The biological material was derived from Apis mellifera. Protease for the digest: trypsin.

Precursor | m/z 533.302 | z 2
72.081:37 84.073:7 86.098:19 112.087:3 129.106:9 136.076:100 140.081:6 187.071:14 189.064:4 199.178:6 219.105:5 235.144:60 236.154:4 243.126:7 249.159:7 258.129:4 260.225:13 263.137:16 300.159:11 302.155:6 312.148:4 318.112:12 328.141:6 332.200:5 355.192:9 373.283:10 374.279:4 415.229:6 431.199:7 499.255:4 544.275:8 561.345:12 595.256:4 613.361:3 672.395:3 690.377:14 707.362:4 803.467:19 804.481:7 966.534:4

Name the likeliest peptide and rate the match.
VYLEGMILK - secure

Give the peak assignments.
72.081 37 imm(V)
84.073 7 unassigned
86.098 19 imm(L/I)
112.087 3 unassigned
129.106 9 unassigned
136.076 100 imm(Y)
140.081 6 unassigned
187.071 14 int. EG
189.064 4 unassigned
199.178 6 unassigned
219.105 5 unassigned
235.144 60 a2
236.154 4 unassigned
243.126 7 unassigned
249.159 7 unassigned
258.129 4 unassigned
260.225 13 unassigned
263.137 16 b2
300.159 11 int. LEG
302.155 6 int. GMI
312.148 4 unassigned
318.112 12 int. EGM
328.141 6 unassigned
332.200 5 unassigned
355.192 9 unassigned
373.283 10 y3
374.279 4 unassigned
415.229 6 unassigned
431.199 7 int. LEGM
499.255 4 unassigned
544.275 8 b5-H2O
561.345 12 y5
595.256 4 unassigned
613.361 3 unassigned
672.395 3 y6-H2O
690.377 14 y6
707.362 4 unassigned
803.467 19 y7
804.481 7 y7 iso1
966.534 4 y8

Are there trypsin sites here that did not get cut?
Count: 0.

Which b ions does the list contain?
b2.

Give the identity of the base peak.
That's imm(Y) at m/z 136.076, in other words the immonium ion of tyrosine.

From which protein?
Fructose-bisphosphate aldolase (LOC725455, A0A7M7MTN4), residues 239 to 247.